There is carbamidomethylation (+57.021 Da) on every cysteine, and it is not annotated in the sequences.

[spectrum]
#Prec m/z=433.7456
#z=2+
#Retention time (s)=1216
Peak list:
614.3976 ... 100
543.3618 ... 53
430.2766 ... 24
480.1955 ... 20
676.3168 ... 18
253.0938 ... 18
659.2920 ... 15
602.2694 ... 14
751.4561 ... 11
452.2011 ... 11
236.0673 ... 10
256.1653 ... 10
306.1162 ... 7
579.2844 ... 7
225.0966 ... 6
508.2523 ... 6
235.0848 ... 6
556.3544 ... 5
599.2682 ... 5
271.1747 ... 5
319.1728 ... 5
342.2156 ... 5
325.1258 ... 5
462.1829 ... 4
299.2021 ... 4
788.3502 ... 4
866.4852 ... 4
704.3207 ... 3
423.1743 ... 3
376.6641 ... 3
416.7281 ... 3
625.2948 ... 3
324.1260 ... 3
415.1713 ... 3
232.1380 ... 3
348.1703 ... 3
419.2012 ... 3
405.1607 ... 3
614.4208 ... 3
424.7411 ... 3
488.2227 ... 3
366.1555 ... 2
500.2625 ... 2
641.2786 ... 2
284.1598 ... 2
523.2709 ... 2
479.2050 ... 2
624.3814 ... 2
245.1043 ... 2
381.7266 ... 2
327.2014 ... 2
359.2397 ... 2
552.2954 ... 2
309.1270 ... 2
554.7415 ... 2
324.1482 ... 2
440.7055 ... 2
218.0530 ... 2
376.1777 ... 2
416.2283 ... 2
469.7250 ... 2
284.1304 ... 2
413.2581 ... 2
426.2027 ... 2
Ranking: {"DHALAAIR": "99%"}
Modified residues: none; Calculated mass: 865.4770 Da; Precursor error: -0.4 ppm; Intensity explained: 58%; Cleavages seen: 6 of 7; Neutral mass: 865.477 Da; Stretches of unproven order: I7-R8
Peak assignments:
614.3976: y6
543.3618: y5
430.2766: y4
253.0938: b2
751.4561: y7
256.1653: internal-ALA
306.1162: b3-H2O
579.2844: b6
225.0966: a2
508.2523: b5
235.0848: b2-H2O
271.1747: y2-NH3
342.2156: y3-NH3
866.4852: precursor
324.1260: b3
419.2012: b4-H2O
424.7411: precursor-H2O++
327.2014: internal-ALAA
359.2397: y3

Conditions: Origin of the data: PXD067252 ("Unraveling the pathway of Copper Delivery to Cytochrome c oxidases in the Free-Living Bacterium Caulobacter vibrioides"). The material is from Caulobacter vibrioides NA1000. Recorded for this sample: strain: NA1000; material: whole cells. The peptides result from digestion with trypsin. Data acquired on timsTOF Pro.